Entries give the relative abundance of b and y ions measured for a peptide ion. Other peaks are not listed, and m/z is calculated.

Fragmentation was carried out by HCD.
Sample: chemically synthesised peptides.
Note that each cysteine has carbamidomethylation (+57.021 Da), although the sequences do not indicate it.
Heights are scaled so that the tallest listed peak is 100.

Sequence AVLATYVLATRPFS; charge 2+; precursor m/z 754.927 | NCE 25
171.113[30.0] [b2]
253.118[5.0] [y2]
284.197[50.0] [b3]
350.171[84.0] [y3]
355.234[29.0] [b4]
456.282[21.0] [b5]
506.272[47.0] [y4]
527.290[1.0] [y9^2]
577.814[1.0] [y10^2]
580.345[1.0] [b11^2]
607.320[62.0] [y5]
619.345[28.0] [b6]
669.874[3.0] [y12^2]
678.357[95.0] [y6]
718.413[30.0] [b7]
719.409[7.0] [y13^2]
791.441[100.0] [y7]
831.497[13.0] [b8]
890.509[73.0] [y8]
902.535[10.0] [b9]
1003.582[4.0] [b10]
1053.573[58.0] [y9]
1154.620[59.0] [y10]
1159.683[79.0] [b11]
1225.658[31.0] [y11]
1338.742[11.0] [y12]

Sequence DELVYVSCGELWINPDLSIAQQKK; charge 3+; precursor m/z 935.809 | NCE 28
245.077[98.0] [b2]
275.208[4.0] [y2]
358.161[100.0] [b3]
403.266[5.0] [y3]
457.229[41.0] [b4]
531.325[5.0] [y4]
564.325[5.0] [y10^2]
602.362[14.0] [y5]
620.293[11.0] [b5]
677.888[5.0] [y12^2]
719.361[4.0] [b6]
770.928[3.0] [y13^2]
802.478[13.0] [y7]
827.470[6.0] [y14^2]
915.562[14.0] [y8]
920.502[7.0] [y16^2]
1000.517[8.0] [y17^2]
1030.589[5.0] [y9]
1044.033[35.0] [y18^2]
1093.567[13.0] [y19^2]
1127.642[50.0] [y10]
1175.099[37.0] [y20^2]
1224.633[13.0] [y21^2]
1241.685[48.0] [y11]
1354.769[26.0] [y12]
1540.848[18.0] [y13]

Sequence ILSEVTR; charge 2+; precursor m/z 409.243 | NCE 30
175.119[6.0] [y1]
227.175[10.0] [b2]
276.167[1.0] [y2]
375.235[9.0] [y3]
504.278[6.0] [y4]
591.310[100.0] [y5]
704.394[28.0] [y6]

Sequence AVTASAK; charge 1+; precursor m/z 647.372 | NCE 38
147.113[70.0] [y1]
171.113[35.0] [b2]
218.150[40.0] [y2]
272.160[57.0] [b3]
305.182[93.0] [y3]
343.198[20.0] [b4]
376.219[56.0] [y4]
430.230[20.0] [b5]
477.267[100.0] [y5]
501.267[9.0] [b6]
576.335[11.0] [y6]

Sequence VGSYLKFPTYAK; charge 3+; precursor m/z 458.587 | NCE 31
147.113[21.0] [y1]
157.097[27.0] [b2]
218.150[20.0] [y2]
244.129[4.0] [b3]
290.160[12.0] [y5^2]
363.695[3.0] [y6^2]
381.213[12.0] [y3]
407.193[2.0] [b4]
427.742[11.0] [y7^2]
482.261[15.0] [y4]
484.284[40.0] [y8^2]
520.277[4.0] [b5]
565.816[19.0] [y9^2]
579.314[72.0] [y5]
609.332[23.0] [y10^2]
637.843[100.0] [y11^2]
648.372[3.0] [b6]
726.382[65.0] [y6]
795.440[3.0] [b7]
854.477[37.0] [y7]
967.561[15.0] [y8]

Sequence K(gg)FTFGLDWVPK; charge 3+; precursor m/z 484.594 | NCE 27
147.113[9.0] [y1]
244.166[100.0] [y2]
265.160[4.0] [y4^2]
322.674[4.0] [y5^2]
343.234[21.0] [y3]
379.216[8.0] [y6^2]
390.214[18.0] [b2]
481.261[5.0] [y8^2]
491.261[43.0] [b3]
529.313[28.0] [y4]
638.330[11.0] [b4]
644.340[85.0] [y5]
695.351[67.0] [b5]
757.424[14.0] [y6]
808.435[11.0] [b6]
814.446[45.0] [y7]
923.462[15.0] [b7]
961.514[15.0] [y8]
1109.542[5.0] [b8]

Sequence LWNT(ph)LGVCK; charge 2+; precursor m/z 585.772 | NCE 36
147.113[25.0] [y1]
300.171[46.0] [b2]
307.143[100.0] [y2]
406.212[22.0] [y3]
463.233[84.0] [y4]
576.317[46.0] [y5]
871.374[12.0] [y7]
1057.454[5.0] [y8]

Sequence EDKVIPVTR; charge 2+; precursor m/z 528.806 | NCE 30
175.119[5.0] [y1]
245.077[1.0] [b2]
276.167[2.0] [y2]
373.172[7.0] [b3]
375.235[2.0] [y3]
406.771[18.0] [y7^2]
464.285[7.0] [y8^2]
472.288[100.0] [y4]
585.372[67.0] [y5]
684.440[42.0] [y6]
812.535[4.0] [y7]

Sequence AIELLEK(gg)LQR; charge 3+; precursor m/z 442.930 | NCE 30
175.119[48.0] [y1]
185.128[51.0] [b2]
303.178[59.0] [y2]
314.171[18.0] [b3]
329.703[9.0] [y4^2]
394.225[10.0] [y5^2]
416.262[62.0] [y3]
427.255[10.0] [b4]
450.767[39.0] [y6^2]
507.309[17.0] [y7^2]
571.830[11.0] [y8^2]
658.399[63.0] [y4]
787.442[100.0] [y5]
900.526[76.0] [y6]
1013.610[9.0] [y7]